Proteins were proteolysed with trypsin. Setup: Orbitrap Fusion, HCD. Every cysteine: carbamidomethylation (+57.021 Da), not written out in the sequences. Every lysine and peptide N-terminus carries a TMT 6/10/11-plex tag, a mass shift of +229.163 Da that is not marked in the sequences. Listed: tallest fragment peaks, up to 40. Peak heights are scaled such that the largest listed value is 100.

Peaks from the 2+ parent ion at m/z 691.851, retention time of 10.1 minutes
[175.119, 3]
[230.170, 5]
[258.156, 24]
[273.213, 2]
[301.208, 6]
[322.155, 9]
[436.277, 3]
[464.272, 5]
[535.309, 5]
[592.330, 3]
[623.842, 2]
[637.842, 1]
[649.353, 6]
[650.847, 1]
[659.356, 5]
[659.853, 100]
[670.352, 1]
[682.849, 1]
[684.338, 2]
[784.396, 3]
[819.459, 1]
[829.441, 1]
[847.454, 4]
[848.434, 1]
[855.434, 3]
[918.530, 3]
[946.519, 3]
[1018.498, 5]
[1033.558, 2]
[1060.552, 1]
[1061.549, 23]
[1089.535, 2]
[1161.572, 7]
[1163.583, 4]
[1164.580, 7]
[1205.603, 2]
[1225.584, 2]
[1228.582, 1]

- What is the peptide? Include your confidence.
  1) AYAGGPTVDM[+15.9949]R	0.99

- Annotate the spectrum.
  * 175.119 = y1
* 230.170 = intact tag
* 258.156 = y2-CH4SO
* 273.213 = a1
* 301.208 = b1
* 322.155 = y2
* 436.277 = a2
* 464.272 = b2
* 535.309 = b3
* 592.330 = b4
* 649.353 = b5
* 659.853 = precursor-CH4SO²⁺
* 670.352 = y6-CH4SO
* 682.849 = precursor-H2O²⁺
* 784.396 = y8-CH4SO
* 819.459 = a7
* 829.441 = b7-H2O
* 847.454 = b7
* 855.434 = y9-CH4SO
* 918.530 = a8
* 946.519 = b8
* 1018.498 = y10-CH4SO
* 1033.558 = a9
* 1061.549 = b9

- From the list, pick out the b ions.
  b1, b2, b3, b4, b5, b7, b8 and b9.